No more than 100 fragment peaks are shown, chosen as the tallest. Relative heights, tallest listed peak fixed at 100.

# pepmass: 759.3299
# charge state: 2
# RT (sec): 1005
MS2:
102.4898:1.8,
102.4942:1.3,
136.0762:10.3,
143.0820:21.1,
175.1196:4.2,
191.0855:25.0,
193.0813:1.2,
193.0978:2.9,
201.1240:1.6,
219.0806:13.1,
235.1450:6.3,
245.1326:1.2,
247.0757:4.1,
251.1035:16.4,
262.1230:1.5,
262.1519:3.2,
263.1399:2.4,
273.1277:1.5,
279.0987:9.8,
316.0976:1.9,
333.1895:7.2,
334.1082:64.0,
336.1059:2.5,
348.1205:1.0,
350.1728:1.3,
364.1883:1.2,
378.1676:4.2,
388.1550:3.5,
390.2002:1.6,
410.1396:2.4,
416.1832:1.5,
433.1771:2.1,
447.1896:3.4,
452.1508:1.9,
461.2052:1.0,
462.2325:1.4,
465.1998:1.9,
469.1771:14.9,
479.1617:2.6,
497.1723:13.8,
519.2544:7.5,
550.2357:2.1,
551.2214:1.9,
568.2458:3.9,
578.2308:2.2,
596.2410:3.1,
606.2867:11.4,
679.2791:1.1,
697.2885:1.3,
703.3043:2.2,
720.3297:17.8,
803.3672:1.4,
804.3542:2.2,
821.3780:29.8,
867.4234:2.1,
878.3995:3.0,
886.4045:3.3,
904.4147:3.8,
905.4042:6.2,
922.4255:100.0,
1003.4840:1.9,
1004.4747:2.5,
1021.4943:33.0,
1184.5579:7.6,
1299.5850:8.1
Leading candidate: SMDYVTTNSGEASR (confidence 99%)
Share of listed intensity explained: 87%
Backbone bonds with an ion: 12 of 13
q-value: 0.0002
Neutral mass: 1516.645 Da
Residues whose order the peaks leave open: S1-M2
Peak annotations:
- immonium Y, 136.0762
- y1, 175.1196
- a2, 191.0855
- internal-VT, 201.1240
- b2, 219.0806
- internal-YV-CO, 235.1450
- internal-MD, 247.0757
- internal-DY-CO, 251.1035
- y2, 262.1519
- internal-YV, 263.1399
- internal-DY, 279.0987
- b3-H2O, 316.0976
- y3, 333.1895
- b3, 334.1082
- internal-YVT, 364.1883
- internal-DYV, 378.1676
- internal-MDY, 410.1396
- y4, 462.2325
- a4, 469.1771
- b4-H2O, 479.1617
- b4, 497.1723
- y5, 519.2544
- a5, 568.2458
- b5-H2O, 578.2308
- b5, 596.2410
- y6, 606.2867
- b6-H2O, 679.2791
- b6, 697.2885
- y7-NH3, 703.3043
- y7, 720.3297
- y8-H2O, 803.3672
- y8-NH3, 804.3542
- y8, 821.3780
- y9-H2O, 904.4147
- y9-NH3, 905.4042
- y9, 922.4255
- y10-H2O, 1003.4840
- y10-NH3, 1004.4747
- y10, 1021.4943
- y11, 1184.5579
- y12, 1299.5850

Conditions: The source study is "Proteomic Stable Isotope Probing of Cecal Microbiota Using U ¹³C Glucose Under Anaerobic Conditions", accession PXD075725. Recorded for this sample: organism: mouse cecal microbiota; treatment: 100% U-13C glucose labelling; medium: deoxygenated M9 medium with 0.3 g/L sodium thioglycolate; setting: anaerobic incubation. Digestion protease: trypsin. Spectra from Orbitrap Fusion Lumos, fragmentation method HCD.